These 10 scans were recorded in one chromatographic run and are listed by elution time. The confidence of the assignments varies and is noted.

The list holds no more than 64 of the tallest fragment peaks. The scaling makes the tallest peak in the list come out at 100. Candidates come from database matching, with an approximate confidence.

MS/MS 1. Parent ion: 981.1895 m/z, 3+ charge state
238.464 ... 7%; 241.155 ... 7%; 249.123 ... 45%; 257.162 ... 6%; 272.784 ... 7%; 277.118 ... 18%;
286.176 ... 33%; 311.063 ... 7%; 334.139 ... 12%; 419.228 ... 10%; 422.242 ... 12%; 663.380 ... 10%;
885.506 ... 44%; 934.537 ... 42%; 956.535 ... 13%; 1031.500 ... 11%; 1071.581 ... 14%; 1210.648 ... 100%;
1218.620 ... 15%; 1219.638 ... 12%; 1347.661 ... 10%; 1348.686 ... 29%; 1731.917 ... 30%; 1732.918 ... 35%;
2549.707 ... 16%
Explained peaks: none
Proposed peptide: no confident match

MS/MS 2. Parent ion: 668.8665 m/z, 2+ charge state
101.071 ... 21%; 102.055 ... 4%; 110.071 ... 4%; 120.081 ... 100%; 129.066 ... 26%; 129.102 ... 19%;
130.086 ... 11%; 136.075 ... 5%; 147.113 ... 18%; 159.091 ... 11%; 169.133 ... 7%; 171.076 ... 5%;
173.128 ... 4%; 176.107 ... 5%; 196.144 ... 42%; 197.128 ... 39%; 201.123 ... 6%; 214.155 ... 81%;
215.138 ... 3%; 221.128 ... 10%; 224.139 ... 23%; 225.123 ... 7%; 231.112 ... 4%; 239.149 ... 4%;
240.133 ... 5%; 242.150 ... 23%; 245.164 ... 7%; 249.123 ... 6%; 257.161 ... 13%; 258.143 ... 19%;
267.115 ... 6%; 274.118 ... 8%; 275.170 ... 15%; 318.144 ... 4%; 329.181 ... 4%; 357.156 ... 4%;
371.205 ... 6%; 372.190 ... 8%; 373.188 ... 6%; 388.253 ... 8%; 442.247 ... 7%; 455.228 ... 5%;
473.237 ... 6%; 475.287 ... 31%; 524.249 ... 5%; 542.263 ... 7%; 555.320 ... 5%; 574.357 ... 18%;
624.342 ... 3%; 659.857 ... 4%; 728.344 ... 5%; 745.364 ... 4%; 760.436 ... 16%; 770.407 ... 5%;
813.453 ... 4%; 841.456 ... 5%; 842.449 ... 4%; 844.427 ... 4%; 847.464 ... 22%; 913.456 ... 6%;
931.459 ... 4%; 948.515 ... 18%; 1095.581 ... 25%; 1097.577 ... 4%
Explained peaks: none
Proposed peptide: no reliable match

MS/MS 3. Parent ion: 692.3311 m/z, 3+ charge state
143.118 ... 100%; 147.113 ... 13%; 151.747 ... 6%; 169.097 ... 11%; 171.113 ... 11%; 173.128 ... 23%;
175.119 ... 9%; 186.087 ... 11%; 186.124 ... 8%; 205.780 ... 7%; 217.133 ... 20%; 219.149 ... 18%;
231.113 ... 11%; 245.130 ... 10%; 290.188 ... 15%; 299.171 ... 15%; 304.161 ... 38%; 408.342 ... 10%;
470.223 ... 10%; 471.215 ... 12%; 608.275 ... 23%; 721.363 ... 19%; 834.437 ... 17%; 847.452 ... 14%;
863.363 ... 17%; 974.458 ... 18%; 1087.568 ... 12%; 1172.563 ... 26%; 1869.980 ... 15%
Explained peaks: none
Proposed peptide: no reliable match

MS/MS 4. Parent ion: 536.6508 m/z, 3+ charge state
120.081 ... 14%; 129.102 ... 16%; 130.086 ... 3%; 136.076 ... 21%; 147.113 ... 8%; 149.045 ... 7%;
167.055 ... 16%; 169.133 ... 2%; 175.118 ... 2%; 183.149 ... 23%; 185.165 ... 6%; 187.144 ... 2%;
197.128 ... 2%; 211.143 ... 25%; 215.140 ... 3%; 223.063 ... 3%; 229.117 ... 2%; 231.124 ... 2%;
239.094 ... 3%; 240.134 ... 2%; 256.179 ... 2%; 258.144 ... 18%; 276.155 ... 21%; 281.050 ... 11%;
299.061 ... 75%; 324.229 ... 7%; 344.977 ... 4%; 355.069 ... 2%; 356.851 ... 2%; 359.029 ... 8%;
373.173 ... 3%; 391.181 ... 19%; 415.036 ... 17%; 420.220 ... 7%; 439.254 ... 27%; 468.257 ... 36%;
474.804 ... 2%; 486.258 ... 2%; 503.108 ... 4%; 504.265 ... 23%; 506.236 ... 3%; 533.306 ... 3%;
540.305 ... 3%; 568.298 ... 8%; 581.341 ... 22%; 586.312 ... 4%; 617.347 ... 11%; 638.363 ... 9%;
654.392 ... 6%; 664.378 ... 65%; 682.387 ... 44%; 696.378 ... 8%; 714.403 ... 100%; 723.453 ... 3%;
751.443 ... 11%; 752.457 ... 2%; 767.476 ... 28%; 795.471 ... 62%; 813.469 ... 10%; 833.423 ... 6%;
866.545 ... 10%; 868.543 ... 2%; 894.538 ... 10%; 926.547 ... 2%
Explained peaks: {"b2-NH3^2": 120.081, "y1-H2O": 129.102, "y1-NH3": 130.086, "y1": 147.113, "int VP-CO": 169.133, "int PL-CO": 183.149, "int LT-CO": 187.144, "int VP": 197.128, "int PL": 211.143, "int LT": 215.140, "int DL": 229.117, "b2": 256.179, "y2-H2O": 258.144, "y2": 276.155, "int PLL": 324.229, "y3-H2O": 373.173, "y3": 391.181, "int PLLD": 439.254, "b4": 468.257, "y4-H2O": 486.258, "y4": 504.265, "int PDLTL": 540.305, "int PLLDE": 568.298, "b5": 581.341, "y5": 617.347, "a6": 654.392, "b6-H2O": 664.378, "b6": 682.387, "y6": 714.403, "a7": 767.476, "b7": 795.471, "y7": 813.469, "a8": 866.545, "b8": 894.538, "y8": 926.547}
Proposed peptide: RVPDLTLVPLLDEK (99%)
Another precursor seems to contribute: RYEGINSHNLYLYVKHYLSSAR/5 at m/z 537.48, with y1 175.118, y4 420.220, b4 506.236, y5 533.306, y7 833.423

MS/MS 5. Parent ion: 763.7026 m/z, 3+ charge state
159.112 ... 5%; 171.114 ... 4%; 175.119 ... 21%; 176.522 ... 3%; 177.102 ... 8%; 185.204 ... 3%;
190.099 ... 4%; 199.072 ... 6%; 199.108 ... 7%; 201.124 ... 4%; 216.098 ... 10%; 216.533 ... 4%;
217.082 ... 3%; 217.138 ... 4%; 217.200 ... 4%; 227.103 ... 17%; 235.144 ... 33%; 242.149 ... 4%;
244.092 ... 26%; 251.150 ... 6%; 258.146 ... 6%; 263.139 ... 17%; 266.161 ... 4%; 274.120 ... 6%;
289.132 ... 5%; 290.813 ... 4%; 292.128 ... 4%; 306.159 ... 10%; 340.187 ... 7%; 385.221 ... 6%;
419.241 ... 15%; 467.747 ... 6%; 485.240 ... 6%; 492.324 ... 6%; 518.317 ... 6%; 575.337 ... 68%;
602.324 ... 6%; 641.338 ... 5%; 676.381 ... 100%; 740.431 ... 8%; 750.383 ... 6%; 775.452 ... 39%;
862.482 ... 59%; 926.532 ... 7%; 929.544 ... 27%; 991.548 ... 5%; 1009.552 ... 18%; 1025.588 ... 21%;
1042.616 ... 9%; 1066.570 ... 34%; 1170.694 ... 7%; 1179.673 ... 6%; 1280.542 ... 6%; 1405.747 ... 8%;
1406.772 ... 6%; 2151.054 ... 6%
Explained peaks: {"int LG": 171.114, "y1": 175.119, "int SE-H2O": 199.072, "int PE-CO": 199.108, "int VT": 201.124, "int SE": 217.082, "int PE": 227.103, "a2": 235.144, "y4-NH3^2": 251.150, "int VTG": 258.146, "b2": 263.139, "int GFS-H2O": 274.120, "y2-NH3": 289.132, "int GFS": 292.128, "y2": 306.159, "int PEL": 340.187, "y3": 419.241, "y4": 518.317, "y5": 575.337, "y6": 676.381, "y7": 775.452, "y8": 862.482, "y9-H2O": 991.548, "y9": 1009.552, "y10": 1066.570, "y11": 1179.673, "b12": 1280.542, "y13": 1405.747}
Proposed peptide: VYSESAC(cam)SPELGFSVTGVIMR (99%)

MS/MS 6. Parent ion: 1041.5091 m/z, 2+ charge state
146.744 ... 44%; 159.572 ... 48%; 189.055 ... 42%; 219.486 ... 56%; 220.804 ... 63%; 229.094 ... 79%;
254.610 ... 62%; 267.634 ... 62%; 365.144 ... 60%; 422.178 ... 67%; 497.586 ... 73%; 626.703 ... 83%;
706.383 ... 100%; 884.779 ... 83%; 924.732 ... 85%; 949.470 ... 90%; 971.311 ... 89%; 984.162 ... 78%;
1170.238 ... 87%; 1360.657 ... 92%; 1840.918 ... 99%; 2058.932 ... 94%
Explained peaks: {"b2": 229.094, "y6": 706.383, "y8": 949.470}
Proposed peptide: NNFSSGINSIVENPADYLK (60%)

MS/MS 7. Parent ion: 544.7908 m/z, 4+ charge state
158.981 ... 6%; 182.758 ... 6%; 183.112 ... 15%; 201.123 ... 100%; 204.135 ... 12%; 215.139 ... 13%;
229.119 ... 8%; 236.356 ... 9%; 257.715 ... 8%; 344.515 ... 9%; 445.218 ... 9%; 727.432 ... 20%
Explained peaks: none
Proposed peptide: unidentified

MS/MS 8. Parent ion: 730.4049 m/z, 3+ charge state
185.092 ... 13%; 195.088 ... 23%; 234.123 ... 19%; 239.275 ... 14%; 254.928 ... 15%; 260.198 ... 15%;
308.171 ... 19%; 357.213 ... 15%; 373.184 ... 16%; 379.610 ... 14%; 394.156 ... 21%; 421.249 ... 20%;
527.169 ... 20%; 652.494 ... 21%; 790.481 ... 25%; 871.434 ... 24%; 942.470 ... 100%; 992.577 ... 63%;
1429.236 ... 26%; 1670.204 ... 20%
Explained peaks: {"b2": 195.088, "y2": 260.198, "b3": 308.171, "int LAAT": 357.213, "y7": 790.481, "b8": 871.434, "b9": 942.470, "y9": 992.577}
Proposed peptide: GHLLADTYALAATTGNVFILK (90%)

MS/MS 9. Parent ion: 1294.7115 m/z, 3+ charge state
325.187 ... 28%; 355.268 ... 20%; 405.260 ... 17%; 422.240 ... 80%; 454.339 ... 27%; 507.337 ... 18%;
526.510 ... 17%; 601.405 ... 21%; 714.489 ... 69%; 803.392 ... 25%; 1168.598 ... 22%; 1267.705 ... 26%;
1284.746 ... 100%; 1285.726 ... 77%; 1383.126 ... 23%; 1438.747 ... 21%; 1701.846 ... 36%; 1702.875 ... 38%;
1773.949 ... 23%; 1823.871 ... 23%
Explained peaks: {"int PVQ": 325.187, "b3": 355.268, "y3": 422.240, "b4": 454.339, "b5": 601.405, "b6": 714.489, "b11-NH3": 1267.705, "b11": 1284.746}
Proposed peptide: KLIVFLNENNVPVQLTSISAPEHKFEGLTQIFQK (60%)

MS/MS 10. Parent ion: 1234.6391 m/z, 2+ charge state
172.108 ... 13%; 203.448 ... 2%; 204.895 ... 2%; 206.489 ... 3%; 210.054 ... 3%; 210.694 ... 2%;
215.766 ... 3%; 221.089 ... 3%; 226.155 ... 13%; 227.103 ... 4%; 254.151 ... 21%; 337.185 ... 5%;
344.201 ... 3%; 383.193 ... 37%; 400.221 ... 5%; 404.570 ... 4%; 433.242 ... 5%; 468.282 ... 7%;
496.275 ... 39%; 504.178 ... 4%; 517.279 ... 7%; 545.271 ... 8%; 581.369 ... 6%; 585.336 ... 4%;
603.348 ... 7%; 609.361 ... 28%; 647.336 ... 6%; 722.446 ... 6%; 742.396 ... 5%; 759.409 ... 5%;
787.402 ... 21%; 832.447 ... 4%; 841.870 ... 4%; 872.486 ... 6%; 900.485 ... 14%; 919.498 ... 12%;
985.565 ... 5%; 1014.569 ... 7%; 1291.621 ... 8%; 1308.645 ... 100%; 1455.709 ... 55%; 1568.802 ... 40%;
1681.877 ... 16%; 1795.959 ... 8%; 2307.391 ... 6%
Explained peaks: {"int PE": 227.103, "int PGV": 254.151, "int PGVE": 383.193, "int TQGL": 400.221, "y4": 433.242, "int PGVEL": 496.275, "a6": 517.279, "b6": 545.271, "y6-H2O": 585.336, "y6": 603.348, "int PGVELI": 609.361, "a8": 759.409, "b8": 787.402, "y8": 832.447, "a9": 872.486, "b9": 900.485, "y9": 919.498, "y12-NH3": 1291.621, "y12": 1308.645, "y13": 1455.709, "y14": 1568.802, "y15": 1681.877}
Proposed peptide: AGYPGVELIIFPEYSTQGLNTAK (90%)

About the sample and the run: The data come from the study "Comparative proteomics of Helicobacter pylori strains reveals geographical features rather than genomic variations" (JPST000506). Sample details: organism: Helicobacter pylori. The proteins were cleaved with trypsin.